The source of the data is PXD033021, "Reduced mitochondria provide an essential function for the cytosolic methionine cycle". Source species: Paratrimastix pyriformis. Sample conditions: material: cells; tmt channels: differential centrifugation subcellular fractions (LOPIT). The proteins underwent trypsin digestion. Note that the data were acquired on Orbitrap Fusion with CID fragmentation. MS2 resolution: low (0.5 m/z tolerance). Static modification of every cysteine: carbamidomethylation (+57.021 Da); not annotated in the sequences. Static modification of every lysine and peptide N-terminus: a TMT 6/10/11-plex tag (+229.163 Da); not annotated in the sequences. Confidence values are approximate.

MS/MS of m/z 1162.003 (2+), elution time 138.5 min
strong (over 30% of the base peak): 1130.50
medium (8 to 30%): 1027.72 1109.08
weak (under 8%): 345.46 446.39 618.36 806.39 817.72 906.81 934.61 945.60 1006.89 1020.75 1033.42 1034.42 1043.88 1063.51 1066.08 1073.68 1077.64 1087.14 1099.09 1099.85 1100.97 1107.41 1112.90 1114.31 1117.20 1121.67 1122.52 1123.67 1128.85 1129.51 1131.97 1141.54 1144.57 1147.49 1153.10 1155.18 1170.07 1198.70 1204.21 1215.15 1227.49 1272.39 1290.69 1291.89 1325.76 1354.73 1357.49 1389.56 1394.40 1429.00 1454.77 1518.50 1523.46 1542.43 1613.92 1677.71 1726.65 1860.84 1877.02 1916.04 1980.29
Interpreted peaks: 934.61: b7; 1290.69: b10 +VEQ; 1860.84: y16-NH3; 618.36: a4; 1291.89: b10+i
Best hit: DTSLCGAVEQM[+15.9949]YCDMAAR
Confidence in the match: 45%
Next best: DTSLCGAVEQMYCDM[+15.9949]AAR, 45%
Same sequence; the site is what is uncertain.
Source protein: 60S ribosomal protein L18a (PAPYR_6973, A0ABQ8UL49)
Taxon: Paratrimastix pyriformis